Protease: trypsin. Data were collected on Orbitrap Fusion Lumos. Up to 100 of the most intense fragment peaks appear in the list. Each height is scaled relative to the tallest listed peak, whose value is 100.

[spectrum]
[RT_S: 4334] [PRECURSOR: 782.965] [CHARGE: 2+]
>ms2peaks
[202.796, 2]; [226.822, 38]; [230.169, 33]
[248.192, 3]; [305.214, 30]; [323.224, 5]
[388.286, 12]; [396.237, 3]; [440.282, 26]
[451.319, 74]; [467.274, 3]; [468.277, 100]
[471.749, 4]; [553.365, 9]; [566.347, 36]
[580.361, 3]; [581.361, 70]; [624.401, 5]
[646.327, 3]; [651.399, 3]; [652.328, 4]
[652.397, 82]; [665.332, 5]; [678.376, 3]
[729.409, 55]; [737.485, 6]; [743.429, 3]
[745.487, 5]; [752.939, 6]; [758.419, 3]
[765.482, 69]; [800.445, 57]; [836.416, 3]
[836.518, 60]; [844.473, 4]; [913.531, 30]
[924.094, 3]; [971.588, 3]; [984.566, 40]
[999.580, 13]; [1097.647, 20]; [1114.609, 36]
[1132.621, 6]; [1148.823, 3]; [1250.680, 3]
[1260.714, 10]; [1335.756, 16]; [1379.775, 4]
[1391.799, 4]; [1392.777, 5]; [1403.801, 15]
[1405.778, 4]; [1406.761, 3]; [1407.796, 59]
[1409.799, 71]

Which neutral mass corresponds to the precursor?
The m/z less the proton mass (1.00728), all multiplied by 2, is 1563.915 Da.

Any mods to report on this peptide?
Yes. The peptide carries the following: a TMTpro tag on the N-terminus and a TMTpro tag on K8.

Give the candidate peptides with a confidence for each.
[+304.2071]-YIALAYDK[+304.2071]
Estimated confidence: 99%

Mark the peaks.
mz,ion
451.32,y1
566.35,y2
729.41,y3
800.45,y4
913.53,y5
984.57,y6
1097.65,y7
468.28,b1
581.36,b2
652.40,b3
765.48,b4
836.52,b5
999.58,b6
1114.61,b7
440.28,a1
553.37,a2
624.40,a3
737.49,a4
971.59,a6
305.21,cleaved tag